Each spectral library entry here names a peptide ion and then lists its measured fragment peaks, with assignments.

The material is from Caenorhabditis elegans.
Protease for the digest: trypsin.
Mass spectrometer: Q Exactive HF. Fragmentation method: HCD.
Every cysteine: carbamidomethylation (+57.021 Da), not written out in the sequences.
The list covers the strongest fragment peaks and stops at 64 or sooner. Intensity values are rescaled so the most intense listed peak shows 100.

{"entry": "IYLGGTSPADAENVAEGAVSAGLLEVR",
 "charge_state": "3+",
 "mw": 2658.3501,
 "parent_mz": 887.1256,
 "MZ": [844.488, 686.420, 1071.611, 943.556, 757.456, 277.154, 1271.702, 274.188, 1200.655, 694.841, 1289.612, 249.159, 403.230, 258.108, 695.334, 1014.589, 516.311, 1272.679, 1388.667, 674.350, 228.952, 692.361, 598.243, 201.087, 730.355, 697.312, 228.134, 976.484, 844.337, 975.485, 1176.543, 1175.549, 301.152, 1112.514, 587.321, 795.365, 629.395, 794.879, 1580.435, 311.172, 329.182, 860.455, 673.329, 636.299, 685.285, 193.323, 214.118, 284.125, 212.102, 187.071],
 "intensity": [100, 69, 51, 50, 43, 40, 33, 30, 26, 24, 23, 22, 21, 21, 18, 16, 14, 14, 13, 13, 13, 12, 12, 11, 11, 6, 5, 5, 5, 5, 5, 5, 4, 4, 4, 4, 4, 4, 4, 4, 4, 4, 4, 3, 3, 3, 3, 3, 3, 3],
 "label": ["y8", "y6", "y11", "y9", "y7", "b2", "y13", "y2", "y12", "", "b13", "a2", "y3", "int(ADA)", "", "y10", "y4", "", "b14", "b7-H2O", "", "b7", "int(PADAEN)", "int(AE)", "", "", "int(LGG)", "b10 isotope", "", "b10", "b12 isotope", "b12", "", "", "b6-H2O", "", "y5", "", "", "", "int(LGGT)", "b9", "", "", "", "", "int(NV)", "int(PAD)", "", "int(AD)"]}
How sure: 0.99